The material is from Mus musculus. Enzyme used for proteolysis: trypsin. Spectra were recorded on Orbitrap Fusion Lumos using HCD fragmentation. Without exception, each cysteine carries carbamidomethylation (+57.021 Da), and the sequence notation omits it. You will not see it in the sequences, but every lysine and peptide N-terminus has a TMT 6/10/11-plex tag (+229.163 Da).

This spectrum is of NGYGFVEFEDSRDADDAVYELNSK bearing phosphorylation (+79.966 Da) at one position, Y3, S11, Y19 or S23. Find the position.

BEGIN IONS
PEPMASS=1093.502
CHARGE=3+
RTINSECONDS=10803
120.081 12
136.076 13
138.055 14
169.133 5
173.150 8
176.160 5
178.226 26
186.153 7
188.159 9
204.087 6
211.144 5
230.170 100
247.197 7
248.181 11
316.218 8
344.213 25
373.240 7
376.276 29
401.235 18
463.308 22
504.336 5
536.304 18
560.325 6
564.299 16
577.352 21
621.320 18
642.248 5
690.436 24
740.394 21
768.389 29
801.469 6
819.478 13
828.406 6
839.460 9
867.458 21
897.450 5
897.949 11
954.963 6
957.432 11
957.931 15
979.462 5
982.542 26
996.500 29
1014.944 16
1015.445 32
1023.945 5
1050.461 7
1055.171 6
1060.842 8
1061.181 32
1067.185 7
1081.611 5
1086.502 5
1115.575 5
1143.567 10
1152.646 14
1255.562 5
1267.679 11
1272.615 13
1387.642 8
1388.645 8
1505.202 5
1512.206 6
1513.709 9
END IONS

The modification lies on S11, hence NGYGFVEFEDS(+79.97)RDADDAVYELNSK. S11 accounts for b5+ at 768.389, b6+ at 867.458 and b7+ at 996.500, which Y3 cannot do. The evidence from y6+ at 982.542, y8+ at 1152.646 and y9+ at 1267.679 fits S11 and not Y19. S11 fits y2+ at 463.308, y4+ at 690.436 and y6+ at 982.542; the alternative, S23, fails to.

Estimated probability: 0.99
Matched peaks: y1+ 376.276, y2+ 463.308, y3+ 577.352, y4+ 690.436, y5+ 819.478, y6+ 982.542, y7+ 1081.611, y8+ 1152.646, y9+ 1267.679, b1+ 344.213, b2+ 401.235, b3+ 564.299, b4+ 621.320, b5+ 768.389, b6+ 867.458, b7+ 996.500, b8+ 1143.567, b9+ 1272.615, b10+ 1387.642, y3-NH3+ 560.325, y5-H2O+ 801.469, y14-H3PO4++ 897.450, y15-H3PO4++ 954.963, b15-H3PO4++ 957.432, b16-H3PO4++ 1014.944, b17-H3PO4++ 1050.461, a1+ 316.218, a2+ 373.240, a3+ 536.304, a5+ 740.394, a6+ 839.460, a8+ 1115.575, precursor-H3PO4+++ 1060.842, imm. F 120.081, imm. Y 136.076, whole tag 230.170, y14-H3PO4++ M+1 897.949, b15-H3PO4++ M+1 957.931, b16-H3PO4++ M+1 1015.445, b10+ M+1 1388.645